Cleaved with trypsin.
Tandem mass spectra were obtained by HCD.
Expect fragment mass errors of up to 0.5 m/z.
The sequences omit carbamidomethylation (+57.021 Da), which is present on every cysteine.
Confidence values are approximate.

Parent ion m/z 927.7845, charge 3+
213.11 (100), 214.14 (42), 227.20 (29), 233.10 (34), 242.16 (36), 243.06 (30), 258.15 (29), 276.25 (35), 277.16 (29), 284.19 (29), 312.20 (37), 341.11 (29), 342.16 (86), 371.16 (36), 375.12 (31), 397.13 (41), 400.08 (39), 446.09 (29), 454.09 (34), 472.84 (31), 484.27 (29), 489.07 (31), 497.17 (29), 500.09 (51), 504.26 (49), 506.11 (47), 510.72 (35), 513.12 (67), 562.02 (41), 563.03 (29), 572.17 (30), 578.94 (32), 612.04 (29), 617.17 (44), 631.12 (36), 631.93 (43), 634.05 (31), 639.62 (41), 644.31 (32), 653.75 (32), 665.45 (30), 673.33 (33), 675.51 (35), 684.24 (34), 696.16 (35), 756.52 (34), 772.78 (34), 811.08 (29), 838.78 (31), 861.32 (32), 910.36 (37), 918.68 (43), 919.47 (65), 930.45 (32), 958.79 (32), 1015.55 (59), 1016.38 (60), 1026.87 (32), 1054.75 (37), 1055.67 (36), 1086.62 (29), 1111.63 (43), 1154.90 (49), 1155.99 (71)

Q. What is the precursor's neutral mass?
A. A neutral mass of 2780.332 Da follows from (m/z − 1.00728) × 3.

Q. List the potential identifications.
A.
1. LVEMSNGCICCTLREDLLIEVEK 0.99

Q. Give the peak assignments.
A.
276.25  y2
375.12  y3
504.26  y4
617.17  y5
631.12  y15³⁺
1054.75  y17²⁺
1111.63  y18²⁺
1154.90  y19²⁺
213.11  b2
342.16  b3
446.09  b8²⁺
1026.87  b17²⁺
258.15  y2-H2O